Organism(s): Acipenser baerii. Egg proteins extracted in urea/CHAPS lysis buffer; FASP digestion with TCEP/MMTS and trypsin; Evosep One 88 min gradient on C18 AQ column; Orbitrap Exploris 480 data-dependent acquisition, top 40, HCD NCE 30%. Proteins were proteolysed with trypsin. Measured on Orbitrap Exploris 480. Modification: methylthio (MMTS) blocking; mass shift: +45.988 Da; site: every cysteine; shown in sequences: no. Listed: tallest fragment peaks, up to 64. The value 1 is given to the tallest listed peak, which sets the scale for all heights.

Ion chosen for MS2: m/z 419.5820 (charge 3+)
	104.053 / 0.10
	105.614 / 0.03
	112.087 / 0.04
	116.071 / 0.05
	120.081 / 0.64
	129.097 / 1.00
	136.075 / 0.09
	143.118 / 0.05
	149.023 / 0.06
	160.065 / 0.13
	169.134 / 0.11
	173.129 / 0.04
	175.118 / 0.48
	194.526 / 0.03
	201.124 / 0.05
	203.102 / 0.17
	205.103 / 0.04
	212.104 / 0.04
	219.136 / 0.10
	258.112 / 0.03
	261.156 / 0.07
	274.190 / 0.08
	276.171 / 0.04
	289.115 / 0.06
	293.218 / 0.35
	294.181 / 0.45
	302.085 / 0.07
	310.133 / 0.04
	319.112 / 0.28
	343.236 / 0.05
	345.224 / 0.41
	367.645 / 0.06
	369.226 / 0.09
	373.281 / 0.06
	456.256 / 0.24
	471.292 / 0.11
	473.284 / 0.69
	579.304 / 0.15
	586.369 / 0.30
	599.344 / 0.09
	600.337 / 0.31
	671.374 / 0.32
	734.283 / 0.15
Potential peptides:
1. KTIQEALQAVR (very high)
Monoisotopic mass: 1255.7248 Da; Precursor error: -0.5 ppm; Intensity explained: 39%; Bond coverage: 8 of 10; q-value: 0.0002; Measured neutral mass: 1255.724 Da; Stretches of unproven order: K1-I3
Peak annotations: 112.087 -> imm(R-NH3), 175.118 -> y1, 274.190 -> y2, 343.236 -> b3, 345.224 -> y3, 456.256 -> y4-NH3, 471.292 -> b4, 473.284 -> y4, 586.369 -> y5, 600.337 -> b5, 671.374 -> b6